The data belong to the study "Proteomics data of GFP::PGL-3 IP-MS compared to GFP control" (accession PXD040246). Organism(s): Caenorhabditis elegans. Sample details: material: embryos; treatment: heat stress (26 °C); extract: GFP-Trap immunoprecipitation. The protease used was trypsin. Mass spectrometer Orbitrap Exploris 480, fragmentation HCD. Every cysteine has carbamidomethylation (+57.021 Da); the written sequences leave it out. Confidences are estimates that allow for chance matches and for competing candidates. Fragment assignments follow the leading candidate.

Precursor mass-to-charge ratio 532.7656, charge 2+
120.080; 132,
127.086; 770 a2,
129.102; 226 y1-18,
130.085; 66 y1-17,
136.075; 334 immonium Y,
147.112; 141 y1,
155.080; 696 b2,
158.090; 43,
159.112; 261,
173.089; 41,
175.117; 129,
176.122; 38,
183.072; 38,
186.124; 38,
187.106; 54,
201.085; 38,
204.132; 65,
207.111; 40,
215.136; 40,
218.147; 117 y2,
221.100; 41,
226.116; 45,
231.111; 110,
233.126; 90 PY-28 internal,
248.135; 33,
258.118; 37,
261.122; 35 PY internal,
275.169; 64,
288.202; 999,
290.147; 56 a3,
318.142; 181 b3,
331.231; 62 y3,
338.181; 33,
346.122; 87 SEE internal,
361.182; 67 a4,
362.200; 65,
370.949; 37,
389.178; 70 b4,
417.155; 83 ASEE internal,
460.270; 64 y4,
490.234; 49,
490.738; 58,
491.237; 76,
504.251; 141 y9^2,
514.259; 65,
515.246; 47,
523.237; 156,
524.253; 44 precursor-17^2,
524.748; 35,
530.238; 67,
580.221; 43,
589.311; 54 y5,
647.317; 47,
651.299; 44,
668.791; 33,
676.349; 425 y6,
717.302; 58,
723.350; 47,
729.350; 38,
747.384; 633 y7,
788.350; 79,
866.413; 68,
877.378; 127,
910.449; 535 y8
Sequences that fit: {"GPYASEEIAK": 0.99}
Modifications: none; Elemental formula: C47H73N11O17; Monoisotopic mass: 1063.5186 Da; Explained intensity: 58%; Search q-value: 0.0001; Protein match: HTH OST-type domain-containing protein (lotr-1, A5Z2T6); Residues: 157-166; Species: Caenorhabditis elegans; Measured neutral mass: 1063.517 Da; Residues the ladder does not order: none